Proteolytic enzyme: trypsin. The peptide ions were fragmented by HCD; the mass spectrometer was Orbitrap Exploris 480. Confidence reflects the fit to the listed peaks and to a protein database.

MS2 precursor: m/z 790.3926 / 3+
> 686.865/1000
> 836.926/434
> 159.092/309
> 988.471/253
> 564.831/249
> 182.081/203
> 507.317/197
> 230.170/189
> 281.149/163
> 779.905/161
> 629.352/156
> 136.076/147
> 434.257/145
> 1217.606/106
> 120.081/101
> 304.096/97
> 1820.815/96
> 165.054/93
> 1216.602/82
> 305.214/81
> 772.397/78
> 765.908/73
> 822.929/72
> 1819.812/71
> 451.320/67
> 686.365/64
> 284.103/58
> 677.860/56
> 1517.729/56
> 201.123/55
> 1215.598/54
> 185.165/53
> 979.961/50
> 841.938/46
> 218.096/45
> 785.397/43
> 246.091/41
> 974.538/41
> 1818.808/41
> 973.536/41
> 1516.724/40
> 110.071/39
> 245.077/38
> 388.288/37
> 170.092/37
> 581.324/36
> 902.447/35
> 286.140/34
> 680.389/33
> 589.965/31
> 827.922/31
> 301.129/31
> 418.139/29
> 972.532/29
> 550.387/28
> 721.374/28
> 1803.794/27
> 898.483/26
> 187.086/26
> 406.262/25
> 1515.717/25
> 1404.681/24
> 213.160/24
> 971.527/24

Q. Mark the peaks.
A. y(1) 182.08 | y(2) 281.15 | b(1) 434.26 | b(2) 581.32 | b(3)^2 507.32 | b(4)^2 564.83 | b(5)^2 629.35 | b(6)^2 686.87 | b(7)^2 779.91 | b(8)^2 836.93 | b(9)^2 902.45 | b(11)^2 988.47 | b(6)-H2O^2 677.86 | b(8)-H2O^2 827.92 | b(11)-NH3^2 979.96 | a(1) 406.26 | internal-IV-CO 185.17 | internal-IV 213.16 | internal-NM-CO 218.10 | internal-DE 245.08 | internal-NM 246.09 | internal-GDI 286.14 | internal-WN 301.13 | internal-MGD 304.10 | internal-NMGD 418.14 | imm. F 120.08 | imm. Y 136.08 | imm. W 159.09 | tag ion 305.21

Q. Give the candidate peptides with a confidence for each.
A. (tmtpro)-EFK(tmtpro)DEDWNMGDIVY (very high, 99%)

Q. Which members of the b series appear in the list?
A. b1, b2, b3, b4, b5, b6, b7, b8, b9 and b11.